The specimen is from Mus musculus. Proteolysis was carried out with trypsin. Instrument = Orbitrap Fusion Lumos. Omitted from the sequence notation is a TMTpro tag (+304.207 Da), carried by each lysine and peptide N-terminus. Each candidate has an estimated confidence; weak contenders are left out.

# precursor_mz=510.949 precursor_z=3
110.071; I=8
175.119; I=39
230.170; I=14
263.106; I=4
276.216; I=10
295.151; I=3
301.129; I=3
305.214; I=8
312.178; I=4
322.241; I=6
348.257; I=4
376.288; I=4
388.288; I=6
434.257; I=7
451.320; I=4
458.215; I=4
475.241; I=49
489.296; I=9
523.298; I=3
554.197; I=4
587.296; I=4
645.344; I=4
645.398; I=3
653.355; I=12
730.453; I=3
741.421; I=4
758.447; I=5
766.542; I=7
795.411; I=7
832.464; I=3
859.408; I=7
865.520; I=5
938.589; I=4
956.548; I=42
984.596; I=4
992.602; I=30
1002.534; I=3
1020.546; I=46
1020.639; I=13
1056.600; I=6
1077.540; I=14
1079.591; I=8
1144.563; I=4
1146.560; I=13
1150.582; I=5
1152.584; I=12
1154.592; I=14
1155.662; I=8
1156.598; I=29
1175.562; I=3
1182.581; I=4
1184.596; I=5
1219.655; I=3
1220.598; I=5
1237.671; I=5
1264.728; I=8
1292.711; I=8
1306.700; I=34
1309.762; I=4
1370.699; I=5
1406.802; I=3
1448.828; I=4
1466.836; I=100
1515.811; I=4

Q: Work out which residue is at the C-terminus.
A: Arginine [R].

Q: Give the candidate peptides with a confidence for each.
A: M[Oxidation]KGDYHR (0.95)

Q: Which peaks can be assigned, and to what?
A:
mz,ion
175.119,y1
312.178,y2
475.241,y3
1079.591,y6
1056.600,b4
1219.655,b5
295.151,y2-17
458.215,y3-17
992.602,b4-64
1155.662,b5-64
110.071,immonium H
305.214,intact tag

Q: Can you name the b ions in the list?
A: b4 and b5.

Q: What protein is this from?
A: 14-3-3 protein epsilon (Ywhae, P62259), residues 124 to 130.

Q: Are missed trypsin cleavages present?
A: 1 missed: after K2.

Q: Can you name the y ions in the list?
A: y1, y2, y3 and y6.